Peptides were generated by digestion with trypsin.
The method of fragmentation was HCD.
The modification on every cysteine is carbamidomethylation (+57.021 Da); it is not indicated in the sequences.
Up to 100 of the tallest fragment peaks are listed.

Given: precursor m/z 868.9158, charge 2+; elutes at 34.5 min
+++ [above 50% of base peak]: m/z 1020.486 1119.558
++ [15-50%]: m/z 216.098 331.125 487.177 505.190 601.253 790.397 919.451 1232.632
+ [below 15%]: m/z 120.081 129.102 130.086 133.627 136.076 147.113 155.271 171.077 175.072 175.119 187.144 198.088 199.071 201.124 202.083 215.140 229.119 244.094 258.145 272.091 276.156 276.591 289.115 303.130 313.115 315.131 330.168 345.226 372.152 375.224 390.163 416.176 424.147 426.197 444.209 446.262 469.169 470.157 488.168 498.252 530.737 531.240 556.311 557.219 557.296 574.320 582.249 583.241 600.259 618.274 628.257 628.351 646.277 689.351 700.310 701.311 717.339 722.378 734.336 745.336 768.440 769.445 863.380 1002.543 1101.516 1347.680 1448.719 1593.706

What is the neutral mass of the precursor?
The m/z less the proton mass (1.00728), all multiplied by 2, is 1735.817 Da.

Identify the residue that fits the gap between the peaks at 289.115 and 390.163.
The match is threonine (T): gap 101.048, residue mass 101.048.

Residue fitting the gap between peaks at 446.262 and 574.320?
The residue matching the gap of 128.058 is glutamine (Q), residue mass 128.059.

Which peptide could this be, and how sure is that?
SSNTDLVTETDQAVEK
Confidence: high
Other contenders: none found

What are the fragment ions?
y1-H2O 129.102 | y1-NH3 130.086 | y1 147.113 | b2 175.072 | int. NT-H2O 198.088 | int. VT 201.124 | int. SN 202.083 | int. NT 216.098 | int. DL 229.119 | int. DQ 244.094 | y2-H2O 258.145 | b3-NH3 272.091 | y2 276.156 | b3 289.115 | int. SNT 303.130 | int. NTD-H2O 313.115 | int. DQA 315.131 | int. TDL 330.168 | int. NTD 331.125 | b4-H2O 372.152 | y3 375.224 | b4 390.163 | int. TDQA 416.176 | int. NTDL 444.209 | y4 446.262 | b5-H2O 487.177 | b5-NH3 488.168 | b5 505.190 | y5-H2O 556.311 | y5-NH3 557.296 | y5 574.320 | b6-H2O 600.259 | b6-NH3 601.253 | b6 618.274 | y6 689.351 | b7-NH3 700.310 | b7 717.339 | y7 790.397 | y9 1020.486 | y10 1119.558 | y11 1232.632 | y12 1347.680 | y13 1448.719

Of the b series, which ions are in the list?
b2, b3, b4, b5, b6 and b7.